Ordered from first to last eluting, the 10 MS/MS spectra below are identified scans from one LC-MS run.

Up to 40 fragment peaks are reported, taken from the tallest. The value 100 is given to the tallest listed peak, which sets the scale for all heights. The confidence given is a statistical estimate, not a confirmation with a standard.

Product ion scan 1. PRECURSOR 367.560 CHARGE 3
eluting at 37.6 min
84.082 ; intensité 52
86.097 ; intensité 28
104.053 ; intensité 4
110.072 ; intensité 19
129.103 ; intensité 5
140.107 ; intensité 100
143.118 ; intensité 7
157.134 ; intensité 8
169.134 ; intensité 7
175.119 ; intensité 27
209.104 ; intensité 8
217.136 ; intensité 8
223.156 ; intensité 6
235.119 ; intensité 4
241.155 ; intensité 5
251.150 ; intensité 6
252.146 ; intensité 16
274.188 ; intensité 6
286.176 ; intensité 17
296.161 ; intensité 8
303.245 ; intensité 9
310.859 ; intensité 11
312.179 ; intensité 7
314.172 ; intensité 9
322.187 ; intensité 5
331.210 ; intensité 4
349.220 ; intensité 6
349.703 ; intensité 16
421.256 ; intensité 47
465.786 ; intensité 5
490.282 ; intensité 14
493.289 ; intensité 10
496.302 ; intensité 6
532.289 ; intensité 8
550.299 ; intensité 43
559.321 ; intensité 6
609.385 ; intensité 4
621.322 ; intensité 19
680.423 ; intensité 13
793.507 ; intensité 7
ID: VAHLALK[Propionyl]HR (90%)
Explained peaks:
- immonium L/I, 86.097
- immonium H, 110.072
- a2+, 143.118
- y1+, 175.119
- y7+++, 310.859
- y2+, 312.179
- int(AHL), 322.187
- b4+, 421.256
- y7++, 465.786
- y3+, 496.302
- y4+, 609.385
- y5+, 680.423
- y6+, 793.507

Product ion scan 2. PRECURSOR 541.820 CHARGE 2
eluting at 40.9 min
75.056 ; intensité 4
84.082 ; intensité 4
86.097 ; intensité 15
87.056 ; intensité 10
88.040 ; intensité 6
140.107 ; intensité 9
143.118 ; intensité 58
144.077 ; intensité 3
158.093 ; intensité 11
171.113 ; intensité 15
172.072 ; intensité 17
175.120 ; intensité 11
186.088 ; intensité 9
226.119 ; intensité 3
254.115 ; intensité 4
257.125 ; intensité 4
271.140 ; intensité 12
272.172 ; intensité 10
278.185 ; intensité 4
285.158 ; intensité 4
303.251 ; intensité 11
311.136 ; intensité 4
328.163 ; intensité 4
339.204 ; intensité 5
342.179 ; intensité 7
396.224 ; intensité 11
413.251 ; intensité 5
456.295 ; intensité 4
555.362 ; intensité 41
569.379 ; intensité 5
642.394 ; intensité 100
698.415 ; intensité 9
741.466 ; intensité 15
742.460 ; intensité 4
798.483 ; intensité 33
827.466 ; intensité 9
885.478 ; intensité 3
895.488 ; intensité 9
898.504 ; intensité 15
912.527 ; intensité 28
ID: GINGVSPK[Propionyl]VR (90%)
Explained peaks:
- immonium L/I, 86.097
- immonium N, 87.056
- a2+, 143.118
- int(NG-CO), 144.077
- y1-NH3+, 158.093
- b2+, 171.113
- int(NG), 172.072
- y1+, 175.120
- int(NGV), 271.140
- b3+, 285.158
- b4+, 342.179
- b8-H2O++, 396.224
- y4+, 555.362
- y5+, 642.394
- y6+, 741.466
- y7+, 798.483
- y8+, 912.527

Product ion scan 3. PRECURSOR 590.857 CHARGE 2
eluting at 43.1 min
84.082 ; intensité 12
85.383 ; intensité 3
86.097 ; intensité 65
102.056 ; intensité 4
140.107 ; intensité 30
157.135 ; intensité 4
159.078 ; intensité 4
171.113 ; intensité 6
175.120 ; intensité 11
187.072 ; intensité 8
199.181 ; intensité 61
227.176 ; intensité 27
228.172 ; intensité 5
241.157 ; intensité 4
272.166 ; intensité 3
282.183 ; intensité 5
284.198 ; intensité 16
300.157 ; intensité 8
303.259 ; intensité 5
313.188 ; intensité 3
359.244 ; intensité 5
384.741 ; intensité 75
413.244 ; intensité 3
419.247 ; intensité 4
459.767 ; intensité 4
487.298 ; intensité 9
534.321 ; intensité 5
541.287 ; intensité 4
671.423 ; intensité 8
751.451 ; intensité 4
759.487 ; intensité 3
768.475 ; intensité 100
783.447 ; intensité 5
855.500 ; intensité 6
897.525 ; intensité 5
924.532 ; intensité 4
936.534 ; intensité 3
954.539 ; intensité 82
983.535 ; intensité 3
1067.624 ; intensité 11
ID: ILGEPK[Propionyl]QK[Propionyl]R (90%)
Explained peaks:
- immonium L/I, 86.097
- immonium E, 102.056
- int(GE-CO), 159.078
- int(LG), 171.113
- y1+, 175.120
- int(GE), 187.072
- a2+, 199.181
- b2+, 227.176
- int(PK[Propionyl]), 282.183
- b3+, 284.198
- int(LGE), 300.157
- int(K[Propionyl]Q), 313.188
- y2+, 359.244
- y5++, 384.741
- b4+, 413.244
- y3+, 487.298
- y8++, 534.321
- y4+, 671.423
- y5-NH3+, 751.451
- y5+, 768.475
- y6+, 897.525
- y7-H2O+, 936.534
- y7+, 954.539
- y8+, 1067.624

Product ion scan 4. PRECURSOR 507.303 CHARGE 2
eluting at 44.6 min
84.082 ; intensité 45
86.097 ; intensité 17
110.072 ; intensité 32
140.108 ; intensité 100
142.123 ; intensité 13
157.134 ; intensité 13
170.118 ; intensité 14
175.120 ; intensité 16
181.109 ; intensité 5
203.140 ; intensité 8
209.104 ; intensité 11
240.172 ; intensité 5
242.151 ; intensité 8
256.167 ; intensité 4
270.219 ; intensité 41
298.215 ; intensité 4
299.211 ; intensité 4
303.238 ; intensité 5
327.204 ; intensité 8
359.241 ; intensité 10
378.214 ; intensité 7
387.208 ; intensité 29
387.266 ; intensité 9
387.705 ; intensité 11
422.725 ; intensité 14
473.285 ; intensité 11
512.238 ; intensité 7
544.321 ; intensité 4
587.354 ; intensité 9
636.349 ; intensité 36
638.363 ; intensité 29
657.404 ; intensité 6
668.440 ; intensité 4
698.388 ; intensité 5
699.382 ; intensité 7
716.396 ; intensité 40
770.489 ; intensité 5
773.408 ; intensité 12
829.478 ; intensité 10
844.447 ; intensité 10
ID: K[Propionyl]IEAEIVR (90%)
Explained peaks:
- immonium L/I, 86.097
- a1+, 157.134
- y1+, 175.120
- a2+, 270.219
- b2+, 298.215
- y5+, 587.354
- y6-H2O+, 698.388
- y6+, 716.396
- y7+, 829.478

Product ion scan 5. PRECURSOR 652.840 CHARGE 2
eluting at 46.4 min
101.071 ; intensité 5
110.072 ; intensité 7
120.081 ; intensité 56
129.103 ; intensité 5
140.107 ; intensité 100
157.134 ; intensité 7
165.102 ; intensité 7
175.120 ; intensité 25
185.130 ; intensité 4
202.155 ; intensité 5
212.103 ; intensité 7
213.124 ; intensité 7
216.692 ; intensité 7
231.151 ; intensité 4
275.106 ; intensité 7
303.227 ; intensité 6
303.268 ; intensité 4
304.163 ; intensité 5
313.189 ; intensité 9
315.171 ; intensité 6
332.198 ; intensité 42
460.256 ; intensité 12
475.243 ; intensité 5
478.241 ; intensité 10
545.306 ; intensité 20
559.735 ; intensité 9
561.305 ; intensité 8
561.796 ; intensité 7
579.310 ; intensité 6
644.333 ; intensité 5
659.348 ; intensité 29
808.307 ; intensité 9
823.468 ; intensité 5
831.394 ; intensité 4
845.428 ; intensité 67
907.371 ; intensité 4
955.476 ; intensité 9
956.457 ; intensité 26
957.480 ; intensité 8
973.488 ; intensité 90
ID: FK[Propionyl]QWNGK[Propionyl]ER (90%)
Explained peaks:
- immonium Q, 101.071
- immonium F, 120.081
- y1+, 175.120
- y2+, 304.163
- int(K[Propionyl]Q), 313.189
- b2-NH3+, 315.171
- b2+, 332.198
- b3+, 460.256
- y7-H2O++, 478.241
- y4+, 545.306
- y8++, 579.310
- precursor-NH3++, 644.333
- y5+, 659.348
- y6+, 845.428
- y7-H2O+, 955.476
- y7-NH3+, 956.457
- y7+, 973.488

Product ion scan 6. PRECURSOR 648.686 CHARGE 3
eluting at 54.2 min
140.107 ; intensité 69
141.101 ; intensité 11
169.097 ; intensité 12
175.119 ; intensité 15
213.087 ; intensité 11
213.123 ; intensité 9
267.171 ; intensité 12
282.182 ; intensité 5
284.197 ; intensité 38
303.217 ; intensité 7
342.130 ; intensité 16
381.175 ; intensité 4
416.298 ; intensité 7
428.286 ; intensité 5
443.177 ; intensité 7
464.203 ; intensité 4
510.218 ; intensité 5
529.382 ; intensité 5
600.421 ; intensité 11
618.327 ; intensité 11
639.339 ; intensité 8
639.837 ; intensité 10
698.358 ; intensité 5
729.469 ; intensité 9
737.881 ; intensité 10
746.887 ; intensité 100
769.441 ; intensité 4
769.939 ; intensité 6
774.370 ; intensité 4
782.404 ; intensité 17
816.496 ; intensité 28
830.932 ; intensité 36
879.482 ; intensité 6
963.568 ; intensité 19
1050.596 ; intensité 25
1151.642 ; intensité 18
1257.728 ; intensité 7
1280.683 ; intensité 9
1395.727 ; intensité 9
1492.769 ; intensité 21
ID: VK[Propionyl]PAPDETSFSEALLKR (90%)
Explained peaks:
- int(PA-CO), 141.101
- int(PA), 169.097
- y1+, 175.119
- int(PD), 213.087
- b2-NH3+, 267.171
- int(K[Propionyl]P), 282.182
- b2+, 284.197
- y2+, 303.217
- int(PDE), 342.130
- int(PAPD), 381.175
- y3+, 416.298
- int(PDET), 443.177
- int(PAPDE), 510.218
- y4+, 529.382
- y5+, 600.421
- y12++, 698.358
- y6+, 729.469
- y13-H2O++, 737.881
- y13++, 746.887
- y14++, 782.404
- y7+, 816.496
- y15++, 830.932
- y8+, 963.568
- y9+, 1050.596
- y10+, 1151.642
- y11+, 1280.683
- y12+, 1395.727
- y13+, 1492.769

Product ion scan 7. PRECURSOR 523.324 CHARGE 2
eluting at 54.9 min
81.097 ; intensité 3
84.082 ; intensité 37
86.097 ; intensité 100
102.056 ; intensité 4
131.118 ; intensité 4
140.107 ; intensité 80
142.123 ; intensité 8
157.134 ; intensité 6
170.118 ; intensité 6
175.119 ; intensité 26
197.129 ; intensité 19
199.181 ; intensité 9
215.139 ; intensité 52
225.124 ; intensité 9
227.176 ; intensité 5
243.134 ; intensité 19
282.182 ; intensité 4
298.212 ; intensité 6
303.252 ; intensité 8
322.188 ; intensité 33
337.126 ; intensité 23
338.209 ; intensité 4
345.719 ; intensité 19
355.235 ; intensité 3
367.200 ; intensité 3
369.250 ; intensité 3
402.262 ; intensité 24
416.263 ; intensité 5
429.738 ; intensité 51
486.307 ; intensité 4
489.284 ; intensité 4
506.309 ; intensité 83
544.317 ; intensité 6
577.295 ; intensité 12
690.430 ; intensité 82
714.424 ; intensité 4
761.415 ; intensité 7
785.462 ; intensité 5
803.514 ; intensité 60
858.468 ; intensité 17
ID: ELLK[Propionyl]K[Propionyl]FR (90%)
Explained peaks:
- immonium L/I, 86.097
- a1+, 102.056
- y1+, 175.119
- int(LL-CO), 199.181
- a2+, 215.139
- b2-H2O+, 225.124
- int(LL), 227.176
- b2+, 243.134
- int(LK[Propionyl]), 298.212
- y2+, 322.188
- b3-H2O+, 338.209
- y4++, 345.719
- int(K[Propionyl]K[Propionyl]), 369.250
- y5++, 402.262
- y3-NH3+, 489.284
- y3+, 506.309
- y4+, 690.430
- y5+, 803.514

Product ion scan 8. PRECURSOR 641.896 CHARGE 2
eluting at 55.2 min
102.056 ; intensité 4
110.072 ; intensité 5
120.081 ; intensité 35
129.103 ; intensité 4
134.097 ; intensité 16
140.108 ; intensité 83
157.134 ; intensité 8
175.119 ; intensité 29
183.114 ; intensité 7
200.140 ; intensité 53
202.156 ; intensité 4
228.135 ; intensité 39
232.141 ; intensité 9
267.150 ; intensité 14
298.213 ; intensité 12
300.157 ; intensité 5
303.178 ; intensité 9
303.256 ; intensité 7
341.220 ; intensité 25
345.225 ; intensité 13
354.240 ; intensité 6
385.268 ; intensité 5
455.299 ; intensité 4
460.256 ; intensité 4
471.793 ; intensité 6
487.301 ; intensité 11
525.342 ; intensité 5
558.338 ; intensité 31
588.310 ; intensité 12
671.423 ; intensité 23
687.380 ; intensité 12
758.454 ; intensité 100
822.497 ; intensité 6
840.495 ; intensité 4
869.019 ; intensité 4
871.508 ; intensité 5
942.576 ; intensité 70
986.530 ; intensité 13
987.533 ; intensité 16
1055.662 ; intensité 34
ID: NLLK[Propionyl]SIAK[Propionyl]QR (90%)
Explained peaks:
- y1+, 175.119
- a2+, 200.140
- b2+, 228.135
- int(LK[Propionyl]), 298.213
- y2+, 303.178
- b3+, 341.220
- y7++, 471.793
- y3+, 487.301
- b4+, 525.342
- y4+, 558.338
- y5+, 671.423
- y6+, 758.454
- y7+, 942.576
- y8+, 1055.662

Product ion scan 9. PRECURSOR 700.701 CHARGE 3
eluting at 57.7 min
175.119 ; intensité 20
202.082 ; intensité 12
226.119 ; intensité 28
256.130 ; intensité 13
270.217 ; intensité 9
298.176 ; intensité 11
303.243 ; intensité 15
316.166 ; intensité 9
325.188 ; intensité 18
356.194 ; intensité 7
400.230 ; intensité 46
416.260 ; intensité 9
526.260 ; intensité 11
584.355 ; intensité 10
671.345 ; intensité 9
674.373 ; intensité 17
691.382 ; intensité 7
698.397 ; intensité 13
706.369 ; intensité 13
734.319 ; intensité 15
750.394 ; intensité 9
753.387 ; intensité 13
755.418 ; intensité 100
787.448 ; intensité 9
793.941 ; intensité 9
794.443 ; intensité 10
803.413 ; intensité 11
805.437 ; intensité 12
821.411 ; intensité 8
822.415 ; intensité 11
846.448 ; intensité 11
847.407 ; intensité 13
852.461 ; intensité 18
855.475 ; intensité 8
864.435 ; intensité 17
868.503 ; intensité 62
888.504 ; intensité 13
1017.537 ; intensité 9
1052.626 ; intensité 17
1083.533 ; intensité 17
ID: SNPQVYMDIK[Propionyl]IGNK[Propionyl]PAGR (90%)
Explained peaks:
- y1+, 175.119
- b2+, 202.082
- int(PQ), 226.119
- int(PQV), 325.188
- int(GNK[Propionyl]), 356.194
- y4+, 400.230
- b5+, 526.260
- y5+, 584.355
- y6+, 698.397
- int(PQVYMD), 734.319
- y7+, 755.418
- y8+, 868.503
- y9+, 1052.626

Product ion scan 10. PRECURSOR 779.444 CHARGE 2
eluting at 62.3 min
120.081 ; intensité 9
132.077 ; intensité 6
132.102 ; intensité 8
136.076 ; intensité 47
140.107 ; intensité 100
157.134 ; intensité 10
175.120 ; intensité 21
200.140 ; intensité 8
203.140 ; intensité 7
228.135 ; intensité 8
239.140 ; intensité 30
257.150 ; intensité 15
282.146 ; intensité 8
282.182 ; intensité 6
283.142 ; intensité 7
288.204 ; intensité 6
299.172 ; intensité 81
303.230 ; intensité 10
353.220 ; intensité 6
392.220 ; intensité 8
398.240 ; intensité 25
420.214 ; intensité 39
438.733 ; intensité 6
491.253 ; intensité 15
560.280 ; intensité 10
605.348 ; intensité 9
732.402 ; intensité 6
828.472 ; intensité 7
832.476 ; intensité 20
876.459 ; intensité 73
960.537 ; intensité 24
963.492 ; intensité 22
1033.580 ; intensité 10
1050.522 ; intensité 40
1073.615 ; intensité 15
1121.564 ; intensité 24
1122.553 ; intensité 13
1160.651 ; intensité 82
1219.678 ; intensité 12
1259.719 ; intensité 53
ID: NK[Propionyl]VSLQNLSMVLR (85%) / none of these (15%)
Explained peaks:
- y1+, 175.120
- b2-NH3+, 282.146
- y2+, 288.204
- b2+, 299.172
- b3+, 398.240
- y5+, 605.348
- y7+, 832.476
- y8+, 960.537
- y9+, 1073.615
- y10+, 1160.651
- y11+, 1259.719

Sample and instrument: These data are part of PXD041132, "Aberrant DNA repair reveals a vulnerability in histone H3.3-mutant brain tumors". Sampled organism(s): Homo sapiens. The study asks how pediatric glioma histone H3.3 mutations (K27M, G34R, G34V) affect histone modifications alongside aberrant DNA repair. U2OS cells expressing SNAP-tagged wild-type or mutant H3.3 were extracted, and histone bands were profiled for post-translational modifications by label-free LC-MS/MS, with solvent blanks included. Proteins were cut into peptides with trypsin. How were the spectra acquired? On Q Exactive HF, using HCD.